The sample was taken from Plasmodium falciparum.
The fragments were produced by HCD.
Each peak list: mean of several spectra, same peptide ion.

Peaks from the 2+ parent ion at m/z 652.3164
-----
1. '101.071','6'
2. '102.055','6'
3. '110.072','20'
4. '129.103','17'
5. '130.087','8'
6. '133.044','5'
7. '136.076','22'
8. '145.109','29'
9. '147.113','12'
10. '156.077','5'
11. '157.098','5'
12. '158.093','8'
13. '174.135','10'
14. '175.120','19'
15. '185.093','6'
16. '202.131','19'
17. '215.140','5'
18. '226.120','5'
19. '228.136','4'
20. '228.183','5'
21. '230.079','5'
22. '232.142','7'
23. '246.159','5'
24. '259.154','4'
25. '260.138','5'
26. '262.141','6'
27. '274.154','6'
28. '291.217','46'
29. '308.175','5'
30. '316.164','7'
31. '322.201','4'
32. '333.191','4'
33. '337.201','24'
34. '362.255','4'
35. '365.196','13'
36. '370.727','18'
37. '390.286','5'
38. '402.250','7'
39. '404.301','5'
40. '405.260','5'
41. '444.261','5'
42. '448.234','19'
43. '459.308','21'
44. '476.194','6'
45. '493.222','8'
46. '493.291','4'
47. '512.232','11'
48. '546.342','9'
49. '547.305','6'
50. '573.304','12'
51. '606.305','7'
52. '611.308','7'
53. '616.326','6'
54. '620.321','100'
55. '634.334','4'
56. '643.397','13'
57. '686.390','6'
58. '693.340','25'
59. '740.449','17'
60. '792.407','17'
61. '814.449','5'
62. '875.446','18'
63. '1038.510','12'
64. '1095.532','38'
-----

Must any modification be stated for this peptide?
Reportable modification: yes; an iTRAQ 4-plex tag on the N-terminus, oxidation on M3 and carbamidomethylation on C7.

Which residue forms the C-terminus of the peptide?
Arginine, i.e. R.

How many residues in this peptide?
It has 10 residues.

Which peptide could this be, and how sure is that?
[+144.1021]-GYM[+15.9949]VSIC[+57.0215]TGR (99%)

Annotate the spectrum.
133.044  C(cam) immonium
136.076  Y immonium
145.109  intact tag
158.093  y1-NH3
174.135  a1
175.120  y1
202.131  b1
232.142  y2
316.164  y3-NH3
333.191  y3
337.201  a2
365.196  b2
448.234  b3-CH4SO
476.194  y4-NH3
493.222  y4
512.232  b3
547.305  b4-CH4SO
606.305  y5
611.308  b4
620.321  parent-CH4SO++
634.334  b5-CH4SO
693.340  y6
792.407  y7
875.446  y8-CH4SO
1038.510  y9-CH4SO

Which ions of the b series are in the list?
b1, b2, b3 and b4.

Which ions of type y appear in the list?
y1, y2, y3, y4, y5, y6 and y7.